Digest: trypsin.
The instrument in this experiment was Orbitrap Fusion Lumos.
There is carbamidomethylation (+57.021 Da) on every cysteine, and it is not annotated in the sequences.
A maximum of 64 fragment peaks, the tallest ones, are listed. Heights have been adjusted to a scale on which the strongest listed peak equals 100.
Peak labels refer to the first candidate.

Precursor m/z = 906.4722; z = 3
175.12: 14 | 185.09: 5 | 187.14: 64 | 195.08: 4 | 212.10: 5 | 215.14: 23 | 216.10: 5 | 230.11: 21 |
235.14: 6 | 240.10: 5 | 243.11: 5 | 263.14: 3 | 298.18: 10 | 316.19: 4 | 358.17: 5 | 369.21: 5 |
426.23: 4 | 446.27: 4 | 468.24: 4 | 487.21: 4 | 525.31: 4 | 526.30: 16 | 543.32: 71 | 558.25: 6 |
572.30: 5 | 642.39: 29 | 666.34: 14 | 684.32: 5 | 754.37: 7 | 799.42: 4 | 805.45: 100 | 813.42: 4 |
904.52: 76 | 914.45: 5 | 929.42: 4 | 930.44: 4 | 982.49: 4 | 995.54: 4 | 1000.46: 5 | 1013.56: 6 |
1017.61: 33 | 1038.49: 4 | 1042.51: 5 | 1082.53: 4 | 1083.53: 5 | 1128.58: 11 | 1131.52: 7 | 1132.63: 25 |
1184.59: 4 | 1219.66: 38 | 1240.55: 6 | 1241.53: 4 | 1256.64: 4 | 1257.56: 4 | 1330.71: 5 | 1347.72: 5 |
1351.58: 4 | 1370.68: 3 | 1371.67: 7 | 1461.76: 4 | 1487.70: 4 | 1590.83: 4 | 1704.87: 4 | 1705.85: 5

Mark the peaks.
y7 (805.45), y8 (904.52), y5 (543.32), a2 (187.14), y11 (1219.66), y9 (1017.61), y6 (642.39), y10 (1132.63), b2 (215.14), int. TQ (230.11), y5-NH3 (526.30), y1 (175.12), b10 (1128.58), b3-H2O (298.18), b7-H2O (754.37), int. VY-CO (235.14), b9 (1013.56), y12-NH3 (1330.71), int. TQQ (358.17), int. TQ-H2O (212.10), int. QN (243.11), b5 (572.30), y12 (1347.72), int. PSLA (369.21), int. PS (185.09), b6-NH3 (684.32), int. TQQE (487.21), b3 (316.19), b11 (1256.64), b4-H2O (426.23), y4 (446.27), y13 (1461.76), y5-H2O (525.31), b9-H2O (995.54), b12 (1370.68), int. VY (263.14)

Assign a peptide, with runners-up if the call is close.
TITQQEAKLDQNQSDIVYVPSLAR
Confidence: 0.99
Likely interfering peptide: NTITKTDADGNVISTTTTDVPTSFSK/3 at m/z 905.44, with b2 (216.10), y4 (468.24), y6 (666.34), y10 (1082.53), b11 (1131.52)